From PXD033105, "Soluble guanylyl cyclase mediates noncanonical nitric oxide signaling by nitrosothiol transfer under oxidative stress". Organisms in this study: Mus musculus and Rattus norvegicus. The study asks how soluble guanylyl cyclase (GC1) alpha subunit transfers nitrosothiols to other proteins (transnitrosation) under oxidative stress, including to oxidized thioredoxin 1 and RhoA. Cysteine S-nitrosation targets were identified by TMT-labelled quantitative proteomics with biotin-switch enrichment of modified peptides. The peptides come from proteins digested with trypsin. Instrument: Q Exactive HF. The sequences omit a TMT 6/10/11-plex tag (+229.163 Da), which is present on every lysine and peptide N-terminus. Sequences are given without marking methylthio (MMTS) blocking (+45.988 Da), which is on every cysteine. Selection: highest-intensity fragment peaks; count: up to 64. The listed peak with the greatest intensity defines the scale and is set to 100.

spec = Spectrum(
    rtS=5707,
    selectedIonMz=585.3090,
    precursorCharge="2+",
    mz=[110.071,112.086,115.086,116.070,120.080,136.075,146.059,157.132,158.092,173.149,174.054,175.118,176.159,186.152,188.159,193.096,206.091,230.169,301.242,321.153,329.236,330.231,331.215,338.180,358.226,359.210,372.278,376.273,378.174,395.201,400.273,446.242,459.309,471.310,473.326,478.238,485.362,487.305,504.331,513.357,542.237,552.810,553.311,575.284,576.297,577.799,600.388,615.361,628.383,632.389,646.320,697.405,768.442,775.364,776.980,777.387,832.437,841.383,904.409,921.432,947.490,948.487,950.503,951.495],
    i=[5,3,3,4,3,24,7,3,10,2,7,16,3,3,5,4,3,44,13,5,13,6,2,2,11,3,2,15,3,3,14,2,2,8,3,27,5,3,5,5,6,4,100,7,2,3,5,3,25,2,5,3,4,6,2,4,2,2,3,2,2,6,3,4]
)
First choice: VAIDM[+15.9949]GYR (prob. 99%)
Share of listed intensity explained: 67% | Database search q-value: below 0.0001 | Precursor neutral mass: 1168.603 Da | Residues whose order the peaks leave open: none
Peak identities:
imm(R-NH3) 112.086
imm(Y) 136.075
y1-NH3 158.092
y1 175.118
tag ion 230.169
a1 301.242
y2-NH3 321.153
b1 329.236
y2 338.180
a2 372.278
y3-NH3 378.174
y3 395.201
b2 400.273
y4-CH4SO 478.238
a3 485.362
b3 513.357
y4 542.237
parent-CH4SO^2 553.311
a4 600.388
b4 628.383
b6-CH4SO 768.442
y7-CH4SO 777.387
b6 832.437
y7 841.383